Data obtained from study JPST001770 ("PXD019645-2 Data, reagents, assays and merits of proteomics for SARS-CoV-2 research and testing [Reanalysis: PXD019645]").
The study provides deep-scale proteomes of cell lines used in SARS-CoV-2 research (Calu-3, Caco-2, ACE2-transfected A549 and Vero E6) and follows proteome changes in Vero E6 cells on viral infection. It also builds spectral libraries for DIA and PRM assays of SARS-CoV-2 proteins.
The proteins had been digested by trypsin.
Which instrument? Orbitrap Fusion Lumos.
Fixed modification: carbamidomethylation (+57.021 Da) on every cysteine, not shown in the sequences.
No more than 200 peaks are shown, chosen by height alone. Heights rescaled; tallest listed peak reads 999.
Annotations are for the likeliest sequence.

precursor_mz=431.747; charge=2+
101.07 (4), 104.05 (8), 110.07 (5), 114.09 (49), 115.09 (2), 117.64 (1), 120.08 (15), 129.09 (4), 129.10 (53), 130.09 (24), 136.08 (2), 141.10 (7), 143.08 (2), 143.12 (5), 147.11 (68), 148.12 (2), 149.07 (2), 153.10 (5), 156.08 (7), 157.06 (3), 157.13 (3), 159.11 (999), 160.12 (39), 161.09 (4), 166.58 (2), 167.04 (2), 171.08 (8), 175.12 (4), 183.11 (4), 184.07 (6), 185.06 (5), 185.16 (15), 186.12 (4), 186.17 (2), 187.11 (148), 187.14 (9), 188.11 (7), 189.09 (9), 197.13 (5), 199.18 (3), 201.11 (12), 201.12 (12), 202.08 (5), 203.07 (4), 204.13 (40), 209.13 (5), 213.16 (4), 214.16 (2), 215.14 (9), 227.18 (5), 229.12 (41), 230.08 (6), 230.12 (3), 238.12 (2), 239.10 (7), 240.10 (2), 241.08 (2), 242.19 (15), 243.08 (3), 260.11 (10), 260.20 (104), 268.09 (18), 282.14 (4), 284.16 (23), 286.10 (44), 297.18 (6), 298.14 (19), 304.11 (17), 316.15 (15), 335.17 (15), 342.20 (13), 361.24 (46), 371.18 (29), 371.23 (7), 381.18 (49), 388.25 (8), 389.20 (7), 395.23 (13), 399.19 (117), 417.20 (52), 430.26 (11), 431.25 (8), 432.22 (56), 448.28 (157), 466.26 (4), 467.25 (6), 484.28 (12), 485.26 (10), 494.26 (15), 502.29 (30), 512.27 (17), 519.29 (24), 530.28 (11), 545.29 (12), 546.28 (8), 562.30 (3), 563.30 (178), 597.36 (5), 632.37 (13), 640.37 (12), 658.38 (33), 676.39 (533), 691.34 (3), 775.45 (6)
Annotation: 129.10 -> y1-H2O, 130.09 -> y1-NH3, 147.11 -> y1, 148.12 -> y1 13C, 159.11 -> a2, 160.12 -> a2 13C, 161.09 -> int ST-CO, 171.08 -> int ST-H2O, 185.06 -> int DS-H2O, 185.16 -> int VL-CO, 187.11 -> b2, 187.14 -> int TL-CO, 188.11 -> b2 13C, 189.09 -> int ST, 197.13 -> int TL-H2O, 201.12 -> int LD-CO, 203.07 -> int DS, 213.16 -> int VL, 215.14 -> int TL, 229.12 -> int LD, 230.12 -> int LD 13C, 242.19 -> y2-H2O, 260.20 -> y2, 286.10 -> int DST-H2O, 298.14 -> int LDS-H2O, 304.11 -> int DST, 316.15 -> int LDS, 361.24 -> y3, 417.20 -> int LDST, 430.26 -> y4-H2O, 448.28 -> y4, 545.29 -> y5-H2O, 546.28 -> y5-NH3, 563.30 -> y5, 658.38 -> y6-H2O, 676.39 -> y6, 775.45 -> y7
First choice: SVLDSTLK
Estimated confidence: 99%
Modifications: none
Elemental formula: C37H67N9O14
Share of listed intensity explained: 77%
Bonds covered: 7 of 7
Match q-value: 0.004
Observed mass: 861.479 Da
Order taken from the database: none